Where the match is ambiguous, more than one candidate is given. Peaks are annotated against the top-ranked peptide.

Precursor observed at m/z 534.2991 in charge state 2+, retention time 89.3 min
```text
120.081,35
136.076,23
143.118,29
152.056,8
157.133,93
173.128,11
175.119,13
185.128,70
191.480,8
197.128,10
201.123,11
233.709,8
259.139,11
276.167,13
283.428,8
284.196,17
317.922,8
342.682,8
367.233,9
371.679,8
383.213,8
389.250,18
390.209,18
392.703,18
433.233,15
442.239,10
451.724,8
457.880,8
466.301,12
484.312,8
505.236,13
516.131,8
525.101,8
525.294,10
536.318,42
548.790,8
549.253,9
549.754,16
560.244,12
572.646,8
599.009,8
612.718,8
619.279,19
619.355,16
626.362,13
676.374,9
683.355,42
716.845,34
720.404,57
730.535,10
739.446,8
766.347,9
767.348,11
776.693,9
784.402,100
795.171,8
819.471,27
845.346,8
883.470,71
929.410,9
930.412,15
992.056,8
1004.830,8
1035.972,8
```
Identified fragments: 175.119 is y_1+, 276.167 is y_2+, 389.250 is y_3+, 536.318 is y_4+, 683.355 is y_5+, 784.402 is y_6+, 392.703 is y_6++, 883.470 is y_7+, 442.239 is y_7++, 185.128 is b_2+, 284.196 is b_3+, 259.139 is y_2-NH3+, 619.355 is y_5-CH4SO+, 720.404 is y_6-CH4SO+, 819.471 is y_7-CH4SO+, 433.233 is y_7-H2O++, 367.233 is b_4-H2O+, 157.133 is a_2+, 525.294 is parent-H2O++, 173.128 is internal VT-CO, 201.123 is internal VT, 120.081 is imm(F)
Best candidate: ALVTM[Oxidation]FLTR
Match probability: 99%
PTMs: oxidation on M5
Theoretical neutral mass: 1066.5845 Da
Precursor error: -0.8 ppm
Bonds covered: 7 of 8
Neutral mass: 1066.584 Da
Residues whose order the peaks leave open: A1-L2

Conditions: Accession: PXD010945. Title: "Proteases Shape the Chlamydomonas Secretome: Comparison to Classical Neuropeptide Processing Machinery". The material is from Chlamydomonas reinhardtii. Sample conditions: material: soluble secretome of mating gametes; extract: SDS-PAGE gel slice, tryptic digest. Proteolytic enzyme: trypsin. Which instrument? Orbitrap Fusion.